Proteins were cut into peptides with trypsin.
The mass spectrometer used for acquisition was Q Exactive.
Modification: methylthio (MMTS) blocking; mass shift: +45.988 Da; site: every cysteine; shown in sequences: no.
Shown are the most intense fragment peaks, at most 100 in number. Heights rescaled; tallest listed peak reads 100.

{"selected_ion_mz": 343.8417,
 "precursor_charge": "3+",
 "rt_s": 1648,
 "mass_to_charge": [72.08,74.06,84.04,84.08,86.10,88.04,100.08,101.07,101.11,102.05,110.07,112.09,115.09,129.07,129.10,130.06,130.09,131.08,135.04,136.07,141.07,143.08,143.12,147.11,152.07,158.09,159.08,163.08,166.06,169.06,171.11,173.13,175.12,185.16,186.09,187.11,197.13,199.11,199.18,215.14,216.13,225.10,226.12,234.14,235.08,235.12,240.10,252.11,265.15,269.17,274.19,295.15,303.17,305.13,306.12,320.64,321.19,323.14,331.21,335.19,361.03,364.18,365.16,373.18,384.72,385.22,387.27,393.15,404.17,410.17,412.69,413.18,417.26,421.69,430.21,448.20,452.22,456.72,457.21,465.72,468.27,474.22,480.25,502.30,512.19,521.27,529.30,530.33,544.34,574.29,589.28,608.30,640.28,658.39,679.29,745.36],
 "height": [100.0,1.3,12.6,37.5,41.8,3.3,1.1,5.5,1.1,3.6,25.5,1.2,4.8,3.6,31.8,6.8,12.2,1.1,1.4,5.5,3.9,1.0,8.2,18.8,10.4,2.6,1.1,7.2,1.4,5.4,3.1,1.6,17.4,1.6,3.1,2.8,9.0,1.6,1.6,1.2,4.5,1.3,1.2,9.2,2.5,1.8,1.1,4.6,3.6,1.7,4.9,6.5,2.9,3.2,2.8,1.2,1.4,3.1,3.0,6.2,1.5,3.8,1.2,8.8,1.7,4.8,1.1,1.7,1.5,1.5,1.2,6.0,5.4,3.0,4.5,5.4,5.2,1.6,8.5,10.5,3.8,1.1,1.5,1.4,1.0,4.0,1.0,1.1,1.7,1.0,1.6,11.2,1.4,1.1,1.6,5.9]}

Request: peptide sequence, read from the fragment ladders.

Precursor at m/z 343.8417 and 3+, hence neutral mass 1028.503 Da.

Reading the y ions from the C-terminus, with water plus a proton (19.018) as the start:
y1 147.11: +128.09 = K
y2 234.14: +87.03 = S
y3 335.19: +101.05 = T
y4 521.27: +186.08 = W
y5 608.30: +87.03 = S
y6 745.36: +137.06 = H
What remains between the final y ion and the whole peptide (MH+)? 284.15 = a mass that would fit Q + R

Reading, N- to C-terminus: {284.15}HSWTSK (unresolved stretches are given as masses).

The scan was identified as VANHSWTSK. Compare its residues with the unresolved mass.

- VAN: calculated 284.148, observed 284.15
The peptide's calculated mass is 1028.504 Da.

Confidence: almost certain
Labelled peaks: immonium V = 72.08, y1^2 = 74.06, immonium K-NH3 = 84.08, immonium K = 101.11, immonium H = 110.07, y1-H2O = 129.10, y1-NH3 = 130.09, a2 = 143.12, y1 = 147.11, int AN-CO = 158.09, b2 = 171.11, int AN = 186.09, y2-H2O = 216.13, int HS = 225.10, y2 = 234.14, int NH = 252.11, int ANH = 323.14, y3 = 335.19, y6-H2O^2 = 364.18, y6^2 = 373.18, int ANHS = 410.17, y7-NH3^2 = 421.69, y7^2 = 430.21, y8-H2O^2 = 456.72, y8-NH3^2 = 457.21, y8^2 = 465.72, y4 = 521.27, y5 = 608.30, y6 = 745.36